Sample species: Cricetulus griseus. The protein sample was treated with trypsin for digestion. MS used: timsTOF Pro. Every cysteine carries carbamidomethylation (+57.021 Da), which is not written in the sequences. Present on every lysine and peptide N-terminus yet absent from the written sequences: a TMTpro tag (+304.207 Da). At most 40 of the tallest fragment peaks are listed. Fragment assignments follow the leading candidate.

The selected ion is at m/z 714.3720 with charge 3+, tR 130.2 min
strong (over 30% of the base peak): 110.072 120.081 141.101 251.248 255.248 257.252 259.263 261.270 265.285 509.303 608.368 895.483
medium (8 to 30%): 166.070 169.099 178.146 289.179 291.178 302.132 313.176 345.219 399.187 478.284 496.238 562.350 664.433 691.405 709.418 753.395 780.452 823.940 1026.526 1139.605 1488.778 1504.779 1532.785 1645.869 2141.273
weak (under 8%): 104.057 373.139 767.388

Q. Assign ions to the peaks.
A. 110.072: H immonium | 120.081: F immonium | 302.132: y3 | 399.187: y4 | 496.238: y5 | 509.303: b2 | 608.368: b3 | 691.405: b4-H2O | 709.418: b4 | 780.452: b5 | 895.483: b6 | 1026.526: b7 | 1139.605: b8 | 1504.779: a11 | 1532.785: b11 | 1645.869: b12

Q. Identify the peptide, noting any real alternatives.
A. GFVTADMIQQHLPPPAD
Conf.: 99%

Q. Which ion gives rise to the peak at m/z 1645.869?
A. That's b12 at m/z 1645.869, in other words the first 12 residues (GFVTADMIQQHL), charge 1+.

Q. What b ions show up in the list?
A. b2, b3, b4, b5, b6, b7, b8, b11 and b12.

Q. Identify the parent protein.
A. NADH-cytochrome b5 reductase (LOC100752211, G3H3L4), residues 255 to 271.